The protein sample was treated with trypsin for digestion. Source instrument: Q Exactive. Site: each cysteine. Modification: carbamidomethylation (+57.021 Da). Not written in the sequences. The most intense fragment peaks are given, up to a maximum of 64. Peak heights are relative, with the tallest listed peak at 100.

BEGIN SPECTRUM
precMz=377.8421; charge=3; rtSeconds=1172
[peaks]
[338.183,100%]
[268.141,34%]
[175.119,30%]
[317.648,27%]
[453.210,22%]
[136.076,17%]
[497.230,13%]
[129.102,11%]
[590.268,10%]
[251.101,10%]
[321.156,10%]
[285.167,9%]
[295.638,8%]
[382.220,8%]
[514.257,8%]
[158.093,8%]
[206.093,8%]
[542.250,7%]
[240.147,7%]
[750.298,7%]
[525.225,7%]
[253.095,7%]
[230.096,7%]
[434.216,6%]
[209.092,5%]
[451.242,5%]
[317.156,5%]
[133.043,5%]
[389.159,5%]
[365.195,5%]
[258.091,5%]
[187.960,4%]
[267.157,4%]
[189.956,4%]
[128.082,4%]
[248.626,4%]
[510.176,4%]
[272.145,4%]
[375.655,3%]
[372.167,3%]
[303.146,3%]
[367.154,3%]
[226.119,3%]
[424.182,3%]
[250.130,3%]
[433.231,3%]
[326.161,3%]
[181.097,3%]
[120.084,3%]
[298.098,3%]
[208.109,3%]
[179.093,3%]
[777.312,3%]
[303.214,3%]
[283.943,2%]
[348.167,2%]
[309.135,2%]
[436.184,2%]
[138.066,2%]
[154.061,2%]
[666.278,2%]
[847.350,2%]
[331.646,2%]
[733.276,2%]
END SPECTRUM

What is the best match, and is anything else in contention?
QRPCHDYR
Estimated probability: 99%

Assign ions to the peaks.
338.183 (y2); 268.141 (b2-NH3); 175.119 (y1); 453.210 (y3); 136.076 (imm Y); 590.268 (y4); 321.156 (y2-NH3); 285.167 (b2); 295.638 (y4 2+); 382.220 (b3); 514.257 (a4); 158.093 (y1-NH3); 542.250 (b4); 750.298 (y5); 525.225 (b4-NH3); 253.095 (internal HD); 230.096 (internal PC-CO); 133.043 (imm C(cam)); 389.159 (b6-NH3 2+); 365.195 (b3-NH3); 258.091 (internal PC); 267.157 (b2-H2O); 510.176 (internal PCHD); 375.655 (y5 2+); 372.167 (prec-NH3 3+); 424.182 (y6 2+); 298.098 (internal CH); 777.312 (b6-NH3); 436.184 (y3-NH3); 847.350 (y6); 331.646 (b5-NH3 2+); 733.276 (y5-NH3)